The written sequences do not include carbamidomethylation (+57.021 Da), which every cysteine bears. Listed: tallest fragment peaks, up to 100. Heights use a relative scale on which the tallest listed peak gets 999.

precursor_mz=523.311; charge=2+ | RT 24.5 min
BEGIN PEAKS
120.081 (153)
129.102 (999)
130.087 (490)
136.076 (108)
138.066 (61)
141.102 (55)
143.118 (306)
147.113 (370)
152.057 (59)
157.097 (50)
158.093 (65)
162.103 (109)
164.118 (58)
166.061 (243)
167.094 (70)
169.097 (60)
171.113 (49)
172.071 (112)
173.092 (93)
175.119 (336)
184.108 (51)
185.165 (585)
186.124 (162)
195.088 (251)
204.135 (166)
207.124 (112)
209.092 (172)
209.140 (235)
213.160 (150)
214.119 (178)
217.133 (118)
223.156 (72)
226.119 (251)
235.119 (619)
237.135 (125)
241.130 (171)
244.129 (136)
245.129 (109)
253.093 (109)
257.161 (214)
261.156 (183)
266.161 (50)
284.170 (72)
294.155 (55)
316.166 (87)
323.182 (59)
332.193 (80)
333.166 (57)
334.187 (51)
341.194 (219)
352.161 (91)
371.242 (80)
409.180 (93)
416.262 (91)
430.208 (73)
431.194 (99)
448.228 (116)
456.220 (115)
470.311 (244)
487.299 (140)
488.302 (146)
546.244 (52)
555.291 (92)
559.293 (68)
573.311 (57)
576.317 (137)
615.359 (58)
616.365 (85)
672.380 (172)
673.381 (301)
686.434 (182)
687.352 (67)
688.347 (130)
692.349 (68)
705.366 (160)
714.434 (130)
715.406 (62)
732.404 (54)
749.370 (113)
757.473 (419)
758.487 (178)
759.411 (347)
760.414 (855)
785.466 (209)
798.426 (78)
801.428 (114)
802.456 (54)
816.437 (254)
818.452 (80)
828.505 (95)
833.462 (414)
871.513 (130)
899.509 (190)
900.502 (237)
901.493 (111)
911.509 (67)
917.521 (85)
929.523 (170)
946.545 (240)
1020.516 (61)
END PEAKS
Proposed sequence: VLTRPFANK [very strong]
Mods: none
Formula: C48H80N14O12
Backbone bonds with an ion: 6 of 8
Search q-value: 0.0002
Protein's organism: Proteus mirabilis
Observed mass: 1044.607 Da
Fragment annotation: 129.102 (y1-H2O+), 185.165 (a2+), 130.087 (y1-NH3+), 757.473 (a7+), 833.462 (y7+), 147.113 (y1+), 816.437 (y7-NH3+), 470.311 (b4+), 946.545 (y8+), 785.466 (b7+), 899.509 (b8+), 261.156 (y2+), 686.434 (a6+), 929.523 (y8-NH3+), 120.081 (immonium F), 213.160 (b2+), 576.317 (y5+), 244.129 (y2-NH3+), 714.434 (b6+), 871.513 (a8+), 316.166 (int. PFA), 371.242 (int. LTR), 332.193 (y3+), 430.208 (int. PFAN), 559.293 (y5-NH3+)

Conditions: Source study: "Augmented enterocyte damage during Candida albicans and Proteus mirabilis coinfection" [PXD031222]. Organisms in this study: Candida albicans and Proteus mirabilis HI4320. Experimental condition: strain: HI4320; medium: KBM cell culture medium; treatment: none (unconditioned medium); time: 5 h. The protease used was trypsin. Data were collected on Q Exactive HF.